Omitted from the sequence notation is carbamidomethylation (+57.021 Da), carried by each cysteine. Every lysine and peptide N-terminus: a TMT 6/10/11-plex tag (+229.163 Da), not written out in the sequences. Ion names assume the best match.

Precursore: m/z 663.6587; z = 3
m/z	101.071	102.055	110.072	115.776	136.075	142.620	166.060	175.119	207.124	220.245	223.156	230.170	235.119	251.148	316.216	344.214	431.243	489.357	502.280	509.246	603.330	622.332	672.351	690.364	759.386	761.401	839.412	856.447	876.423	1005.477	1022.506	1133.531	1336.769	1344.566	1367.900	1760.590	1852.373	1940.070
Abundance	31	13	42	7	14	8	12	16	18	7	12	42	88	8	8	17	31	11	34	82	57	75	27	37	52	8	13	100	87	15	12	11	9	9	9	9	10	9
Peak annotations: immonium Q = 101.071 | immonium E = 102.055 | immonium H = 110.072 | immonium Y = 136.075 | y1 = 175.119 | internal PH-CO = 207.124 | internal HI-CO = 223.156 | tag ion = 230.170 | internal PH = 235.119 | internal HI = 251.148 | a1 = 316.216 | b1 = 344.214 | b2 = 431.243 | b3 = 502.280 | y4 = 509.246 | b4 = 603.330 | y5 = 622.332 | b5-H2O = 672.351 | b5 = 690.364 | y6 = 759.386 | b6 = 761.401 | y7-NH3 = 839.412 | y7 = 856.447 | b7 = 876.423 | b8 = 1005.477 | b9 = 1133.531
Proposed peptide: NSATSADEQPHIGNYR (near certain)
PTMs: only the fixed ones; Molecular formula: C80[13C]4H130N25[15N]O30; Calculated mass: 1987.9551 Da; Error: -0.4 ppm; Backbone bonds with an ion: 13 of 15; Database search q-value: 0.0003; Protein: Serine/threonine-protein kinase MARK2 (MARK2, Q7KZI7); Protein positions: 39-54; Taxon: Homo sapiens; Precursor neutral mass: 1987.954 Da; Residues whose order the peaks leave open: G13-Y15

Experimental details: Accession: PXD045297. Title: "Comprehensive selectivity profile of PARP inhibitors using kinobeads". Organism of origin: Homo sapiens. Conditions of this sample: material: lysate mix of HEK293, K-562, HepG2 cells and placenta; method: kinobeads pull-down, TMT labelled. Proteins were cut into peptides with trypsin.